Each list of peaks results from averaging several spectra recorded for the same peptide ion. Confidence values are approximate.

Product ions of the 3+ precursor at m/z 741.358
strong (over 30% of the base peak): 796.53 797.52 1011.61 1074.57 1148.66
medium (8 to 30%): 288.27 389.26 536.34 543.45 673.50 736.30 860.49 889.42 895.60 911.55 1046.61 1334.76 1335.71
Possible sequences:
1) HNVM[Oxidation]NYLWHTNPYFTLR - 85%
Modifications: oxidation on M4 | Calculated mass: 2221.0527 Da | Share of listed intensity explained: 81% | Order taken from the database: H1-L7, T10-N11, P12-Y13, L16-R17
Marked peaks:
288.27 → y2
389.26 → y3
536.34 → y4
796.53 → y6
797.52 → y6 M+1
860.49 → a7
1011.61 → y8
1046.61 → a8
1074.57 → b8
1148.66 → y9
1334.76 → y10
1335.71 → y10 M+1

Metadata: The sample was sourced from Zea mays. Fragment ions were generated by HCD. Low-resolution MS/MS; allow 0.5 m/z on fragment masses.